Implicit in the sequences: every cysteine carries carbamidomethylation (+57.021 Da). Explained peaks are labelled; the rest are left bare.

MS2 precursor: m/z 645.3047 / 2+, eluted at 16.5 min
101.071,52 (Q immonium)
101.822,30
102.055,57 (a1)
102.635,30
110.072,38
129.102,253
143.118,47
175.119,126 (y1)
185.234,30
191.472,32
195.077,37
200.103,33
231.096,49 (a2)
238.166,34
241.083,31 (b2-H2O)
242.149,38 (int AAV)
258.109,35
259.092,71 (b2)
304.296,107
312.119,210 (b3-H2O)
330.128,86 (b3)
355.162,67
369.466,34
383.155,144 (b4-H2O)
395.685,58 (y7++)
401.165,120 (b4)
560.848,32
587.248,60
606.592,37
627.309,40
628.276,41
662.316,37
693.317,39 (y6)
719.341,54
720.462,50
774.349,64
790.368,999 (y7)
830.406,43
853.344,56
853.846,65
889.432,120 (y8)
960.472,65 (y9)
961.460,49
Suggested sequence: EEAAVPSQSSER
Assignment confidence: 99%
Modifications: none | Molecular formula: C51H84N16O23 | Theoretical neutral mass: 1288.5895 Da | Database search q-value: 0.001 | Observed mass: 1288.595 Da

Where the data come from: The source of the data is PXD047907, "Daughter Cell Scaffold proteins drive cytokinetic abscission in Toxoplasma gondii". The sample material stems from Toxoplasma gondii GT1. Conditions of this sample: material: tachyzoites. Proteins were cut into peptides with trypsin. Spectra from Q Exactive.